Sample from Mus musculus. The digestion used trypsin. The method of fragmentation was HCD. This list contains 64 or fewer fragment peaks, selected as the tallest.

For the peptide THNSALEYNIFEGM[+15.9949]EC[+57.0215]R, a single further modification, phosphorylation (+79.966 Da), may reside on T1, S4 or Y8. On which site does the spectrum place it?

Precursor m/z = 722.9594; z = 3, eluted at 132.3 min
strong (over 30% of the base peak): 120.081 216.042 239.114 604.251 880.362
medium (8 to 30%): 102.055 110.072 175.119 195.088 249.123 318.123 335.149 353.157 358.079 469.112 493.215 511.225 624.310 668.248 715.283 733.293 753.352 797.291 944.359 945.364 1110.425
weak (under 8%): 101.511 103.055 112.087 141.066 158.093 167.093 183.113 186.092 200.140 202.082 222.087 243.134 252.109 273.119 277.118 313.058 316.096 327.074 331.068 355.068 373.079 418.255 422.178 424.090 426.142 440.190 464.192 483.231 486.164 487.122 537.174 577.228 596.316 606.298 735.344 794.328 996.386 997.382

Putting the modification on Y8 matches b5 at 511.225, b6 at 624.310 and b7 at 753.352; putting it on S4 does not. The ion evidence from b2 at 239.114, b5 at 511.225 and b6 at 624.310 matches a modified Y8 and not a modification on T1. It sits on Y8: THNSALEY[+79.9663]NIFEGM[+15.9949]EC[+57.0215]R.

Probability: 99%
Interpreted peaks: y1 175.119; y2 335.149; y3 464.192; y5 668.248; y6 797.291; y7 944.359; b2 239.114; b3 353.157; b4 440.190; b5 511.225; b6 624.310; b7 753.352; b8 996.386; b9 1110.425; y1-NH3 158.093; y2-NH3 318.123; y5-CH4SO 604.251; y6-CH4SO 733.293; y7-CH4SO 880.362; b4-H2O 422.178; b5-H2O 493.215; b6-H2O 606.298; b7-H2O 735.344; a5 483.231; a6 596.316; internal NS 202.082; internal LE 243.134; internal FE-CO 249.123; internal HN 252.109; internal NSA 273.119; internal FE 277.118; internal EY[+79.9663]-H2O 355.068; internal Y[+79.9663]N 358.079; internal EY[+79.9663] 373.079; internal EY[+79.9663]N-H2O 469.112; internal LEY[+79.9663] 486.164; internal EY[+79.9663]N 487.122; immonium E 102.055; immonium H 110.072; immonium R-NH3 112.087; immonium F 120.081; immonium Y(ph) 216.042; y7 13C 945.364; b8 13C 997.382